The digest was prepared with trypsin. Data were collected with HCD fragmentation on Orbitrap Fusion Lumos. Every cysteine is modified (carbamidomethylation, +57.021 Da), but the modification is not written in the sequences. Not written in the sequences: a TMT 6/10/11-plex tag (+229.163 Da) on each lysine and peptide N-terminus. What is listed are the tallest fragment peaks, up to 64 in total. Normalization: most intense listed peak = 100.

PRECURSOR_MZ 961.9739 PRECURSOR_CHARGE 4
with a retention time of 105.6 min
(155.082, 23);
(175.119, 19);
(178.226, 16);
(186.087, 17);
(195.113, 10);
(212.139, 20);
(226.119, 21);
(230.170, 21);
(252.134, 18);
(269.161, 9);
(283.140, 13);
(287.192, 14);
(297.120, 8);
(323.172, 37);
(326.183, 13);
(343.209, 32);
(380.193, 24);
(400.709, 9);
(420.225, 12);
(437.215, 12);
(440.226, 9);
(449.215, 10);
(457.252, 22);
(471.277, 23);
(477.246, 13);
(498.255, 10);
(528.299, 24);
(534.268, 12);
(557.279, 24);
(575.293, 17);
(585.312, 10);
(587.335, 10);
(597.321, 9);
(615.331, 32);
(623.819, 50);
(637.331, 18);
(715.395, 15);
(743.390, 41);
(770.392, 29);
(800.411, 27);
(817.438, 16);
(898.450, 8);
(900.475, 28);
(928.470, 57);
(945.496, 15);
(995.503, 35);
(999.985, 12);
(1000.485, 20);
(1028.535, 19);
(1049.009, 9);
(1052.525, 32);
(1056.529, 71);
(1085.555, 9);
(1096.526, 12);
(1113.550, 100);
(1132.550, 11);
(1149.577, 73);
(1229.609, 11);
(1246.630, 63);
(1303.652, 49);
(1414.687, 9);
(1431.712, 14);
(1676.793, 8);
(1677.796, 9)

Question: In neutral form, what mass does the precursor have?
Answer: 3843.866 Da [(m/z − 1.00728) × 4].

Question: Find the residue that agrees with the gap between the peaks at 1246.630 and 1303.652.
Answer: For a gap of 57.022, the match is glycine (G), with residue mass 57.021.

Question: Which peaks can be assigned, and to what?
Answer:
y1 +R: 175.119
y3 +PA: 343.209
y4 +N: 457.252
y5 +Q: 585.312
y7 +GQ: 770.392
y8 +Q: 898.450
y9 +P: 995.503
y9^2+: 498.255
y10 +G: 1052.525
y11 +P: 1149.577
y11^2+: 575.293
y12 +P: 1246.630
y12^2+: 623.819
y13 +G: 1303.652
y14 +Q: 1431.712
y17 +GGM: 1676.793
y20^2+ +PPQ: 999.985
b1 +G: 287.192
b3 +PS: 471.277
b4 +G: 528.299
b5 +S: 615.331
b6 +Q: 743.390
b7 +G: 800.411
b8 +Q: 928.470
b9 +Q: 1056.529
b10 +G: 1113.550
y3-NH3: 326.183
y4-NH3: 440.226
y11-NH3: 1132.550
y12-NH3: 1229.609
y14-NH3: 1414.687
b5-H2O: 597.321
b10-NH3: 1096.526
a5: 587.335
a6: 715.395
a8: 900.475
a9: 1028.535
a10: 1085.555
internal GP: 155.082
internal QG: 186.087
internal PP: 195.113
internal PQ: 226.119
internal GPP: 252.134
internal QGP: 283.140
internal PPQ: 323.172
internal QGPP: 380.193
internal PPPQ: 420.225
internal PPQGG: 437.215
internal PPPQG: 477.246
internal PPPQGG: 534.268
tag ion: 230.170
y20^2+ iso1: 1000.485
y17 iso1: 1677.796

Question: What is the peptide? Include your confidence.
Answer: GPSGSQGQQGPPQGSLGPPPQGGMQGPPGPQGQQNPAR [99%]

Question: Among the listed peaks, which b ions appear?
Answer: b1, b3, b4, b5, b6, b7, b8, b9 and b10.